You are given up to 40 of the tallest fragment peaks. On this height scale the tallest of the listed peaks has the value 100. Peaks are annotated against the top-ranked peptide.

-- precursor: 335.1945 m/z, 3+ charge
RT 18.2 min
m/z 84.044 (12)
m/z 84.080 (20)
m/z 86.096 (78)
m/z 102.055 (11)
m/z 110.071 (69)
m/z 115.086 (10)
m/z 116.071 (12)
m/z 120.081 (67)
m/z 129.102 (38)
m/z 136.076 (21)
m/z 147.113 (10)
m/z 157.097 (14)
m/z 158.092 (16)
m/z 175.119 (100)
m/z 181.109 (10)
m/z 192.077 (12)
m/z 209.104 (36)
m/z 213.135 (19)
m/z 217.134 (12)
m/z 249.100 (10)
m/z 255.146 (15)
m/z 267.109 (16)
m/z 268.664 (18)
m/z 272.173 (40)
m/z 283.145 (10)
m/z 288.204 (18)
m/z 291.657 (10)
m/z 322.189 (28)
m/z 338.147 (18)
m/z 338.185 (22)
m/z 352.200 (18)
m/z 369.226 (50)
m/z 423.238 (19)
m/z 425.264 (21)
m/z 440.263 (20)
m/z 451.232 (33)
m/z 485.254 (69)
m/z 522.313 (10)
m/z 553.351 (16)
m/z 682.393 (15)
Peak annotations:
  175.119 y1 +R
  272.173 y2 +P
  369.226 y3 +P
  440.263 y4 +A
  553.351 y5 +I
  682.393 y6 +E
  322.189 b3 +LAH
  451.232 b4 +E
  158.092 y1-NH3
  255.146 y2-NH3
  352.200 y3-NH3
  423.238 y4-NH3
  268.664 y5-NH3 2+
  181.109 int. AH-CO
  209.104 int. AH
  249.100 int. HE-H2O
  267.109 int. HE
  338.147 int. AHE
  84.044 E-H2O immonium
  86.096 L/I immonium
  102.055 E immonium
  110.071 H immonium
Best match: LAHEIAPPR
Probability correct: 0.99
Molecular formula: C45H74N14O12
Calculated monoisotopic mass: 1002.5611 Da
Precursor mass error: +0.6 ppm
Matched intensity: 62%
Bond coverage: 6 of 8
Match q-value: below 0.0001
Protein: Small nuclear ribonucleoprotein polypeptide A', putative (TGME49_229210, A0A125YG92)
Position in protein: 169-177
Neutral mass: 1002.562 Da
Stretches of unproven order: L1-H3

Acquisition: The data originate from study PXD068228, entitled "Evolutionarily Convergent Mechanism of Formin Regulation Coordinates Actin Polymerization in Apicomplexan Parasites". Species sampled: Toxoplasma gondii ME49. Sample conditions: strain: ME49; extract: in-gel tryptic digest. The proteins underwent trypsin digestion. The instrument was Orbitrap Eclipse.